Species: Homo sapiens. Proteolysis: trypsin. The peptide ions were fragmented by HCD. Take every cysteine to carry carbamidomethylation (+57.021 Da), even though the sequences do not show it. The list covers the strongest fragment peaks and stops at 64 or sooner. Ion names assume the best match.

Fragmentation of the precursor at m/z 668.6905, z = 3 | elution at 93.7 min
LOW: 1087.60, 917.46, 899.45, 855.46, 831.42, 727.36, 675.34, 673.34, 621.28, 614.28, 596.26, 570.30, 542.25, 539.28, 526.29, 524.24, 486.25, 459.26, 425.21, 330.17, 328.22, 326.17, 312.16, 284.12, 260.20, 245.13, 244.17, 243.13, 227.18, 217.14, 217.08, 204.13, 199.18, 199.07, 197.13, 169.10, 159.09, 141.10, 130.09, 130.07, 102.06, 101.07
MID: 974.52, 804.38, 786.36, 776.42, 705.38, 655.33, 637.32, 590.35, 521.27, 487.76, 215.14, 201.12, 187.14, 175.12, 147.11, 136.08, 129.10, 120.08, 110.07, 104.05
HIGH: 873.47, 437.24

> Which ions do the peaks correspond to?
147.11 (y1 +K), 260.20 (y2 +L), 590.35 (y6), 705.38 (y7 +D), 776.42 (y8 +A), 873.47 (y9 +P), 437.24 (y9 2+), 974.52 (y10 +T), 487.76 (y10 2+), 1087.60 (y11 +I), 217.08 (b2 +ES), 330.17 (b3 +L), 673.34 (b6 +ETL), 804.38 (b7 +M), 917.46 (b8 +L), 129.10 (y1-H2O), 130.09 (y1-NH3), 215.14 (y4-NH3 2+), 855.46 (y9-H2O), 199.07 (b2-H2O), 312.16 (b3-H2O), 542.25 (b5-H2O), 655.33 (b6-H2O), 786.36 (b7-H2O), 899.45 (b8-H2O), 102.06 (a1), 141.10 (int(PA-CO)), 169.10 (int(PA)), 199.18 (int(LI-CO)), 201.12 (int(SL)), 217.14 (int(LM-CO)), 227.18 (int(LI)), 243.13 (int(LE)), 245.13 (int(LM)), 284.12 (int(PAD)), 328.22 (int(LIT)), 459.26 (int(TLML)), 104.05 (imm. M)

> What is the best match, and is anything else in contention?
ESLETLMLITPADSGSVLK (0.99)

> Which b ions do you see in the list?
b2, b3, b6, b7 and b8.